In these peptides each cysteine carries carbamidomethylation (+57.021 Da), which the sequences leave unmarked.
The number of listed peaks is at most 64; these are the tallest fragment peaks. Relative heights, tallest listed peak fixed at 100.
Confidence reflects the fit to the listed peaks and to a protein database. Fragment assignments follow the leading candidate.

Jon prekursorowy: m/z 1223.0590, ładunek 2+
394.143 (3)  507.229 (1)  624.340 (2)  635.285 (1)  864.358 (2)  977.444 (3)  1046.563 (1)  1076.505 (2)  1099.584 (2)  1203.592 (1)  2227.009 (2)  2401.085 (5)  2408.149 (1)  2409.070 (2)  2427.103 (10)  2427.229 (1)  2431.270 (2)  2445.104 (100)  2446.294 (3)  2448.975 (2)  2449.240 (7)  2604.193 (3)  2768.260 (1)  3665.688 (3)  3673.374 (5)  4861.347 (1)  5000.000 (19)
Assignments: [(624.340, "y6"), (394.143, "b3"), (507.229, "b4"), (635.285, "b5"), (864.358, "b8"), (977.444, "b9"), (1076.505, "b10")]
Best candidate: DFMIQGGDIVNGDGTGLMSIYGGK (90%)
Elemental formula: C105H165N27O36S2
Mass error: -13.0 ppm
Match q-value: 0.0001

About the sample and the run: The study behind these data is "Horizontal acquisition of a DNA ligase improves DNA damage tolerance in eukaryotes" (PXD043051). Sample origin: Adineta vaga. The sample: material: whole animal soluble protein extract. Peptides were produced with trypsin as the protease. Run on timsTOF Pro.